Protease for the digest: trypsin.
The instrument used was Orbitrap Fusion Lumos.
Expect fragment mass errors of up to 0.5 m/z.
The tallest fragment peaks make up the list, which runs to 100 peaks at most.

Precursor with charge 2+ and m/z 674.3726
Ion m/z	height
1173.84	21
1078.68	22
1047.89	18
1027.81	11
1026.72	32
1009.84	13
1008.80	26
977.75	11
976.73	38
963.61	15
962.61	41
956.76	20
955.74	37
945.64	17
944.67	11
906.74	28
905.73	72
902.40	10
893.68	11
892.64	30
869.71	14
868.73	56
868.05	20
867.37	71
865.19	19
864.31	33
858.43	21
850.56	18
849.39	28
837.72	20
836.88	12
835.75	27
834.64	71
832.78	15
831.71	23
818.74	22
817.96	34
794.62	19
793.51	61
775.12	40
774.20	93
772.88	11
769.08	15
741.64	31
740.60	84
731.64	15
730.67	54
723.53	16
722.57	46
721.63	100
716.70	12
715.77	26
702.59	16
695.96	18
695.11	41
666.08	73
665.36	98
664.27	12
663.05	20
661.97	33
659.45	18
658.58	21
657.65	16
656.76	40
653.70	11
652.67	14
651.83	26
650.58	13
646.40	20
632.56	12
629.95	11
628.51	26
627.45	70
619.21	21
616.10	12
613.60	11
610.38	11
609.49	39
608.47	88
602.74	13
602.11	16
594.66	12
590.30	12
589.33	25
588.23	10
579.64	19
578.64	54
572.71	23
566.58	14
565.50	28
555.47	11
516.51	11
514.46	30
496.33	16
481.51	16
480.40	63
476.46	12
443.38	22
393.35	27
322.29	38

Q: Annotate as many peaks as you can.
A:
322.29: y2 +FR
393.35: y3 +A
480.40: y4 +S
608.47: y5 +Q
721.63: y6 +I
834.64: y7 +L
905.73: y8 +A
976.73: y9 +A
1047.89: y10 +A
443.38: b5
514.46: b6 +A
627.45: b7 +L
740.60: b8 +I
868.73: b9 +Q
955.74: b10 +S
1026.72: b11 +A
1173.84: b12 +F
496.33: b6-H2O
665.36: p-H2O(2+)
481.51: y4 13C
609.49: y5 13C
628.51: b7 13C
722.57: y6 13C
741.64: b8 13C
835.75: y7 13C
869.71: b9 13C
906.74: y8 13C
956.76: b10 13C
977.75: y9 13C
1027.81: b11 13C

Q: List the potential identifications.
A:
#1 ATQAAALIQSAFR [99%]

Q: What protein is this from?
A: Uncharacterized protein (SELMODRAFT_77935, D8QUK1), residues 318 to 330; the same sequence is also encoded elsewhere (other genes: 1).

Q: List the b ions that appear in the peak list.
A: b5, b6, b7, b8, b9, b10, b11 and b12.

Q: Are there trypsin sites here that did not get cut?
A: No, none.

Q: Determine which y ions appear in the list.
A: y2, y3, y4, y5, y6, y7, y8, y9 and y10.